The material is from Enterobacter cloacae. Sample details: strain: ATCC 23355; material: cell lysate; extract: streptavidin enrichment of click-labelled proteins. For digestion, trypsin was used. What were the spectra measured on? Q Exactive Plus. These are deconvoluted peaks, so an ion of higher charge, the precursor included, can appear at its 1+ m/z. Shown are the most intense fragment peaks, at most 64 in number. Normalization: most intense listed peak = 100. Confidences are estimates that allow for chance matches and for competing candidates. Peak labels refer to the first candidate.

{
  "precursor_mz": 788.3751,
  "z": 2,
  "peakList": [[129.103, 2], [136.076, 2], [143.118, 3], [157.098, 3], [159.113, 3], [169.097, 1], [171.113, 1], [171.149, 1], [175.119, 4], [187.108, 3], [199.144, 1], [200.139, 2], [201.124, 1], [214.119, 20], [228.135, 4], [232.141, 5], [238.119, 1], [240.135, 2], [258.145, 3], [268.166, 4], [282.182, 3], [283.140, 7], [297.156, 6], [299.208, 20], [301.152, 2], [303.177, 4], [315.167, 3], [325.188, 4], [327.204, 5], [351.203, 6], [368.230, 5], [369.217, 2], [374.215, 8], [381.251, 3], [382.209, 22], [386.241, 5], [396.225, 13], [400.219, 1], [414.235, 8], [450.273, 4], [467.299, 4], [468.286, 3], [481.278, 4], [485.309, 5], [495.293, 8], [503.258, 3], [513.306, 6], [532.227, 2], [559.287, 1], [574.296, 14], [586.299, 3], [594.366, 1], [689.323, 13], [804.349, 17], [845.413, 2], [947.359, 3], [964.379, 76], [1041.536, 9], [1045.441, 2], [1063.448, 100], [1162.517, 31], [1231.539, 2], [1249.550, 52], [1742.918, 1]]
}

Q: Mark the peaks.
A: a2 = 129.103, internal GL-CO = 143.118, b2 = 157.098, internal SV-CO = 159.113, internal SV-H2O = 169.097, internal GL = 171.113, internal VV-CO = 171.149, y1 = 175.119, internal SV = 187.108, internal VV = 199.144, internal LS = 201.124, b3 = 214.119, internal GGL = 228.135, y2 = 232.141, internal GLS-H2O = 240.135, internal GLS = 258.145, a4 = 299.208, y3 = 303.177, internal GGLS = 315.167, b4 = 327.204, y4 = 374.215, a5 = 386.241, b5-H2O = 396.225, b5 = 414.235, a6 = 485.309, b6-H2O = 495.293, y5 = 503.258, b6 = 513.306, y10^2 = 532.227, y6 = 574.296, b7-H2O = 594.366, y7 = 689.323, y8 = 804.349, y9-NH3 = 947.359, y9 = 964.379, y10-H2O = 1045.441, y10 = 1063.448, y11 = 1162.517, y12-H2O = 1231.539, y12 = 1249.550

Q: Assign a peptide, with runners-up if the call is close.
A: {"VGGLSVVC[+57.0215]DDAEAAGR": "99%"}

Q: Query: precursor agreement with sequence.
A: Compared with the calculated m/z (788.3752), the error amounts to -0.1 ppm.